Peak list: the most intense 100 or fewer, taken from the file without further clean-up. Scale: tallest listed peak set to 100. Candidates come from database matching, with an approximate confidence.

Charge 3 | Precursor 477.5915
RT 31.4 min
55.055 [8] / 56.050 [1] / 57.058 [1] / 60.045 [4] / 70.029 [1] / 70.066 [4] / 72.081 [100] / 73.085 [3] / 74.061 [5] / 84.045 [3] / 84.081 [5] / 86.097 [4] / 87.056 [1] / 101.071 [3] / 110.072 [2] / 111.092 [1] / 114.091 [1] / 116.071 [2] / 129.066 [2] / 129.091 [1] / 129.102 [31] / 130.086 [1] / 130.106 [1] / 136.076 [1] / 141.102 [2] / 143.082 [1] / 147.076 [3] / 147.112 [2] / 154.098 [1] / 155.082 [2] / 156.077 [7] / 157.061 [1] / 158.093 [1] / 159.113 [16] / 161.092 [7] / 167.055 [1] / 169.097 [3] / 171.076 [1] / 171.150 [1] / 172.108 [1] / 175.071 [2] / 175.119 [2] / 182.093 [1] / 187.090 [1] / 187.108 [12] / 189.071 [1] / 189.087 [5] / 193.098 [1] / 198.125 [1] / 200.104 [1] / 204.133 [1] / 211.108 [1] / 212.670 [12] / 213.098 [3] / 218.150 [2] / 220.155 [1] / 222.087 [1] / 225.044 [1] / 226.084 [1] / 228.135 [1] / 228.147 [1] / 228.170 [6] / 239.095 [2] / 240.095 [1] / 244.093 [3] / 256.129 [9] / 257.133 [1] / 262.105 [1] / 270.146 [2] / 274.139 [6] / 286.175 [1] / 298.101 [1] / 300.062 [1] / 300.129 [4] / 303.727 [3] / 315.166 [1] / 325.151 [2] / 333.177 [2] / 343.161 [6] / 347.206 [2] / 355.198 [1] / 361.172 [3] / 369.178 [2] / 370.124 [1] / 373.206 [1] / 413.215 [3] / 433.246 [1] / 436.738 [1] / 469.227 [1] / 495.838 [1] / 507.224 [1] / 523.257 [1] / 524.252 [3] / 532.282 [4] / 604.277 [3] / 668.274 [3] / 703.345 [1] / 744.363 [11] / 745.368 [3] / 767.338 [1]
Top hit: VSSSVVKPDNAATR
Est. probability: 0.99
Modified residues: none | Calculated monoisotopic mass: 1429.7525 Da | Precursor error: +0.1 ppm | Intensity explained: 57% | Cleavages seen: 7 of 13 | Source protein: Large ribosomal subunit protein uL30 (rpmD, A0A3F3H087) | Location: 31-44 | Protein's organism: Fructobacillus tropaeoli
Peaks accounted for:
V immonium	72.081
a2+	159.113
b2+	187.108
y7+	744.363
b3-H2O+	256.129
internal VK	228.170
b4-H2O+	343.161
b3+	274.139
T immonium	74.061
K-NH3 immonium	84.081
y5+	532.282
S immonium	60.045
P immonium	70.066
b2-H2O+	169.097
internal SSS-H2O	244.093
y7+ isotope	745.368
V immonium isotope	73.085
internal SS-CO	147.076
b4+	361.172
internal SS	175.071
y1+	175.119
y3+	347.206
a4+	333.177
internal AA	143.082
internal SSS	262.105
internal SVV	286.175
N immonium	87.056
b3-H2O+ isotope	257.133
y1-NH3+	158.093
internal SSVV	373.206
internal SS-H2O	157.061

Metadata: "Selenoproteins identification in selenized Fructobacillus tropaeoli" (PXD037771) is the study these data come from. The biological source of the sample is Fructobacillus tropaeoli. Sample details: strain: CRL 2034; material: cell-free extract; medium: MRSf; time: 24 h growth; extract: size-exclusion chromatography selenium peak fraction, trypsin digest. Proteins were cut into peptides with trypsin. Fragmentation by HCD; spectra measured on Q Exactive HF.